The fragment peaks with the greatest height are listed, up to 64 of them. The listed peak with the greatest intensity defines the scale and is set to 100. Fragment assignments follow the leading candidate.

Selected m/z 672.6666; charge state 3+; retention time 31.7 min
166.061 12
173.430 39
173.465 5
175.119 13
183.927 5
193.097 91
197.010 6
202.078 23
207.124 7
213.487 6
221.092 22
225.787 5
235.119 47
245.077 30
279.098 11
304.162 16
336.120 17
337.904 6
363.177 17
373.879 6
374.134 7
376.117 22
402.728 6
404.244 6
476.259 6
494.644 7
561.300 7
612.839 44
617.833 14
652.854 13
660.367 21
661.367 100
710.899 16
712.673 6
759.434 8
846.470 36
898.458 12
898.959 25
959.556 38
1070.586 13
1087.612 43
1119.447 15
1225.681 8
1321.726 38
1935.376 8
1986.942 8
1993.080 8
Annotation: y1 +R at 175.119 | y2 +E at 304.162 | y4 +KE at 561.300 | y5 +V at 660.367 | y6 +V at 759.434 | y7 +S at 846.470 | y8 +I at 959.556 | y9 +Q at 1087.612 | y10++ +H at 612.839 | y11 +P at 1321.726 | y11++ at 661.367 | y12++ +V at 710.899 | y15++ +DEM at 898.458 | b2 +GY at 221.092 | b3 +D at 336.120 | y9-NH3 at 1070.586 | y11-NH3++ at 652.854 | a2 at 193.097 | internal PH-CO at 207.124 | internal PH at 235.119 | internal DE at 245.077 | internal YD at 279.098 | internal PHQ at 363.177 | internal DEM at 376.117 | y15++ 13C at 898.959
Suggested sequence: GYDEMVPHQISVVKEER [99%]
Modifications: none | Precursor error: -0.1 ppm | Stretches of unproven order: G1-Y2, E4-M5, K14-E15

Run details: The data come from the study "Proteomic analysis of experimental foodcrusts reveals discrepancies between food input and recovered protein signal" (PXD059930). Digestion protease: trypsin. Fragmentation: HCD; instrument: Orbitrap Fusion.